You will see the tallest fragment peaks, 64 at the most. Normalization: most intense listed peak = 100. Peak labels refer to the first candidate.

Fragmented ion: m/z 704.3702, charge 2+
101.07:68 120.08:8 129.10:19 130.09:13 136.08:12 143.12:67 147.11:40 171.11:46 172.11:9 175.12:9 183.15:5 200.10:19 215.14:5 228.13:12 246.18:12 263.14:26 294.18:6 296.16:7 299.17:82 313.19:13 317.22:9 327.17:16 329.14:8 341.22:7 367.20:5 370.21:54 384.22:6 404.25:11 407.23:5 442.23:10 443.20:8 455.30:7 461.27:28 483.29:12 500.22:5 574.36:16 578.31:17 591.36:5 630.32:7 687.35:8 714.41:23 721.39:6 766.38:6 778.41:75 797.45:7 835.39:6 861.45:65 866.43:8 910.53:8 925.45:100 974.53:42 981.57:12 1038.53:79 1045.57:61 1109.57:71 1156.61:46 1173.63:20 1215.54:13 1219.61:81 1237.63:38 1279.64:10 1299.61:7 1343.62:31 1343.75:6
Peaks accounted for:
ion	m/z
y(9)	925.45
b(3)	299.17
y(12)-H2O	1219.61
y(10)	1038.53
y(8)	778.41
y(11)	1109.57
imm(Q)	101.07
a(2)	143.12
y(9)-CH4SO	861.45
y(11)-CH4SO	1045.57
b(4)	370.21
b(2)	171.11
y(10)-CH4SO	974.53
y(1)	147.11
y(12)	1237.63
y(5)	461.27
y(8)-CH4SO	714.41
y(12)-CH4SO	1173.63
y(1)-H2O	129.10
internal QA	200.10
y(6)	574.36
y(1)-NH3	130.09
internal QAL	313.19
y(2)	246.18
internal VQ	228.13
b(5)	483.29
y(4)	404.25
y(3)	317.22
internal QA-CO	172.11
b(7)	687.35
a(5)	455.30
b(6)	630.32
y(7)	721.39
First choice: AVQALM[Oxidation]GM[Oxidation]LGSAVK
Match confidence: 99%
Other possibilities: none
Elemental formula: C59H106N16O19S2
Calculated monoisotopic mass: 1406.7262 Da
Error: -0.2 ppm
Matched intensity: 79%
Observed mass: 1406.726 Da
Stretches of unproven order: A1-V2

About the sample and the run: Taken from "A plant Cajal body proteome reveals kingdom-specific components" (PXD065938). Source species: Nicotiana benthamiana. Sample details: material: leaf nuclear fractions and isolated Cajal bodies; extract: fluorescence-activated sorted nuclei and particles, crosslink reversed; method: label-free, Orbitrap Exploris 480, top20 HCD; pooled peak list. The peptides result from digestion with trypsin. Multiply charged fragments may be listed at their singly charged m/z, since the data were charge-deconvoluted.